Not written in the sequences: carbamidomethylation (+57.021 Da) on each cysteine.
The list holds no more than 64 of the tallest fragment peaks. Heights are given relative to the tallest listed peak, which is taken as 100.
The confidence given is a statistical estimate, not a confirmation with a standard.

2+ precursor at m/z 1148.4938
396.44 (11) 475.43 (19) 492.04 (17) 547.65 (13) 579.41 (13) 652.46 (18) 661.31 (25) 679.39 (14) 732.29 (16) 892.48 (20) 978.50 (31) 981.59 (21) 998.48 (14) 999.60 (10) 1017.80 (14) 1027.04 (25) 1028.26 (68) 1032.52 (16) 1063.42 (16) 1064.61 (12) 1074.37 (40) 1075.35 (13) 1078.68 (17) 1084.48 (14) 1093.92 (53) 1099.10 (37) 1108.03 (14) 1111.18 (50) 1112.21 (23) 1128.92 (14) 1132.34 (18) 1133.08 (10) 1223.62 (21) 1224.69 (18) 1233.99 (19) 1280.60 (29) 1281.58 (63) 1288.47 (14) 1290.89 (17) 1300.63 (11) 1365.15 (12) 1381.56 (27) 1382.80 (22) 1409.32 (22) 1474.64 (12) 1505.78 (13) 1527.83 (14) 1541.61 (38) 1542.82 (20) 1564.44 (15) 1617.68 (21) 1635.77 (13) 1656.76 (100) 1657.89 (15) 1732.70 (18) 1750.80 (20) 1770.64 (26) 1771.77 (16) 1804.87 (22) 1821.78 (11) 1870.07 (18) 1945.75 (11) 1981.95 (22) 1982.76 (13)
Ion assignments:
* 475.43 = y(4)
* 661.31 = y(6)
* 732.29 = y(7)
* 892.48 = y(8)
* 1063.42 = y(10)
* 1223.62 = y(11)
* 1280.60 = y(12)
* 1381.56 = y(13)
* 1541.61 = y(14)
* 1656.76 = y(15)
* 978.50 = y(18)^2
* 1028.26 = y(19)^2
* 1290.89 = b(12)
* 1635.77 = b(15)
* 1750.80 = b(16)
* 1821.78 = b(17)
* 1981.95 = b(18)
* 998.48 = b(9)-18
* 1617.68 = b(15)-18
* 1732.70 = b(16)-18
* 1804.87 = b(17)-17
* 1064.61 = y(10) isotope
* 1224.69 = y(11) isotope
* 1657.89 = y(15) isotope
* 1982.76 = b(18) isotope
Match: IQVSVLDCTGCGNCADACPAK (almost certain, 99%)
Modifications: only the fixed ones | Chemical formula: C90H150N28O34S4 | Error: -0.9 ppm | Share of listed intensity explained: 44% | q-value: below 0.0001 | Source protein: Pyruvate:ferredoxin oxidoreductase (nifJ, A0AAC9W427) | Location: 740-760 | Measured neutral mass: 2294.973 Da | Order taken from the database: I1-Q2, S4-L6, P19-K21

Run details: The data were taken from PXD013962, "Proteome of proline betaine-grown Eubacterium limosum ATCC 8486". The sample was sourced from Eubacterium limosum. Recorded for this sample: strain: ATCC 8486; material: cells; medium: defined medium with 50 mM proline betaine; treatment: growth substrate proline betaine. Proteins were subjected to digestion with trypsin. The mass spectrometer was Orbitrap Fusion. Fragment tolerance: 0.5 m/z.